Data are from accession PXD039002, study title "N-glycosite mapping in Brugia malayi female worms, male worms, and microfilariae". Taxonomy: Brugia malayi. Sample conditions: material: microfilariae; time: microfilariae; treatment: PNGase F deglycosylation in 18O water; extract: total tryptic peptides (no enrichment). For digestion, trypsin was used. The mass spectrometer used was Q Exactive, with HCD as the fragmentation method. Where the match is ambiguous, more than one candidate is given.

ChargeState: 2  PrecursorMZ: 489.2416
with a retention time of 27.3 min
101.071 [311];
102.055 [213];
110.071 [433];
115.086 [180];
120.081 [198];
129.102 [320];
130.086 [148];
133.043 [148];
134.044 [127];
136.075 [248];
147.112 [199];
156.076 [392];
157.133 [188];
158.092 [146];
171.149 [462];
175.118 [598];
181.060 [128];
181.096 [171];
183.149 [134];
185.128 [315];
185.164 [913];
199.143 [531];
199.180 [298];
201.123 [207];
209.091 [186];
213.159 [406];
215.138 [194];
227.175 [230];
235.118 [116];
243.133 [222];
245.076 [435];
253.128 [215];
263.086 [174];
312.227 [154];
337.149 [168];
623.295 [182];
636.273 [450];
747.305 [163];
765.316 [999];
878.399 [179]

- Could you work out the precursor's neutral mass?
  Neutral mass = 2 × (m/z − 1.00728) = 976.469 Da.

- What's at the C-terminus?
  Arginine (R).

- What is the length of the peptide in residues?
  Length: 8 residues.

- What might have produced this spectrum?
  VLESQMDR
Match confidence: 0.98

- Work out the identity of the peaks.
  y6: 765.316
a2: 185.164
y1: 175.118
y5: 636.273
b2: 213.159
immonium Q: 101.071
immonium E: 102.055
y7: 878.399
y6-H2O: 747.305
y1-NH3: 158.092

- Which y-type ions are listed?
  y1, y5, y6 and y7.

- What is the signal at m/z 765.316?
  mz=765.316; ion=y6; description=the last 6 residues (ESQMDR), charge 1+

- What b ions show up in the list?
  b2.